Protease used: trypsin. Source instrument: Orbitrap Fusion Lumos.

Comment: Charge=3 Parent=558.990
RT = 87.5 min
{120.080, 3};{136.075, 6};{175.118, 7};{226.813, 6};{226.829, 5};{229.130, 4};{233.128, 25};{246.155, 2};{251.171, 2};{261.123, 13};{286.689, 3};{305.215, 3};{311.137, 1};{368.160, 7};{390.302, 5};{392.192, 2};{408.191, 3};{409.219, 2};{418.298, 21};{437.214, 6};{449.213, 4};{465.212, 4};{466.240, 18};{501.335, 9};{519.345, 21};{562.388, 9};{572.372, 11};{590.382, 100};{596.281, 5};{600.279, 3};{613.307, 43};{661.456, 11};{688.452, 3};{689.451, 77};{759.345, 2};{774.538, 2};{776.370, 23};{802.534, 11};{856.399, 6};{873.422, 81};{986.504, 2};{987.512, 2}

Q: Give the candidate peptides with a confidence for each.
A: [TMTpro]-ITAVIPYFGYAR, firm

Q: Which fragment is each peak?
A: Imm-F = 120.080, Imm-Y = 136.075, y_1 = 175.118, y_2-NH3 = 229.130, int(PY-CO) = 233.128, y_2 = 246.155, int(PY) = 261.123, whole tag = 305.215, int(YF) = 311.137, int(YFG) = 368.160, a_1 = 390.302, y_3-NH3 = 392.192, int(PYF) = 408.191, y_3 = 409.219, b_1 = 418.298, y_7 2+ = 437.214, y_4-NH3 = 449.213, int(PYFG) = 465.212, y_4 = 466.240, b_2-H2O = 501.335, b_2 = 519.345, a_3 = 562.388, b_3-H2O = 572.372, b_3 = 590.382, y_5-NH3 = 596.281, y_5 = 613.307, a_4 = 661.456, b_4 = 689.451, y_6-NH3 = 759.345, a_5 = 774.538, y_6 = 776.370, b_5 = 802.534, y_7-NH3 = 856.399, y_7 = 873.422, y_8 = 986.504, y_8 iso1 = 987.512